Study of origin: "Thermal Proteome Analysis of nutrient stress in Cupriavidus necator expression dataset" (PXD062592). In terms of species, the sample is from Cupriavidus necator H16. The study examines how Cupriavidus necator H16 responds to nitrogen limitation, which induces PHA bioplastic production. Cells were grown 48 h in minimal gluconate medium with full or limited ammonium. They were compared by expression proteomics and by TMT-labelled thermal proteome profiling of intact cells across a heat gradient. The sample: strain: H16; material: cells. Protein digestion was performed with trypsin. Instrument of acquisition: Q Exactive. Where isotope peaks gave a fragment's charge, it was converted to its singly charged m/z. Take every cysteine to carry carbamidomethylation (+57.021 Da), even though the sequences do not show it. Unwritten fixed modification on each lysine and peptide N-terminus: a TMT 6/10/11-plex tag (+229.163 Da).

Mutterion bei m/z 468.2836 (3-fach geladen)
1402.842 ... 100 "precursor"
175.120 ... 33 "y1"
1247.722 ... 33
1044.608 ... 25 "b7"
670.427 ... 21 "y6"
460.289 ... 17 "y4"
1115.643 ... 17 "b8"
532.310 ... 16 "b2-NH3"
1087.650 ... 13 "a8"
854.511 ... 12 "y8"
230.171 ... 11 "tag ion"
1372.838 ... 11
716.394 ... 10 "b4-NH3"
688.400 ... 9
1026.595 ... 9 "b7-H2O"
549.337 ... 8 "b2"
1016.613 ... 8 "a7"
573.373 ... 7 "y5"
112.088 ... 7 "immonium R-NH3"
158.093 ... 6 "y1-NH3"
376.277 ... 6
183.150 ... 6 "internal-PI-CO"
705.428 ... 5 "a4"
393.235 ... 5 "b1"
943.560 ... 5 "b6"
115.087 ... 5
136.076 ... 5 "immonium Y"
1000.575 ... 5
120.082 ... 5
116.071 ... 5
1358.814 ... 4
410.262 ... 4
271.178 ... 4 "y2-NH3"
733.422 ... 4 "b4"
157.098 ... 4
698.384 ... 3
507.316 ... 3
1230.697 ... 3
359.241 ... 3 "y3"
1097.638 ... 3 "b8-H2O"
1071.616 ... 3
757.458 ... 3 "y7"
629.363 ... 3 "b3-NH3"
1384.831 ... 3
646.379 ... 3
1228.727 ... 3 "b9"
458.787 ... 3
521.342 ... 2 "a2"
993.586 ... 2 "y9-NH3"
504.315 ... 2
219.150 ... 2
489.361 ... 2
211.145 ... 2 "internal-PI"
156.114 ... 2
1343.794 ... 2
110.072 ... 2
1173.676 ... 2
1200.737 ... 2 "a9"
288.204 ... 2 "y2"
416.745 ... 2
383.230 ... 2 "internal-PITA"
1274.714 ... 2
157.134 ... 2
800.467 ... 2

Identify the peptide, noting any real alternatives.
YRPSPITAIR
Estimated confidence: 99%

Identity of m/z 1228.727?
Peak at m/z 1228.727, assigned b9: the first 9 residues (YRPSPITAI), charge 1+.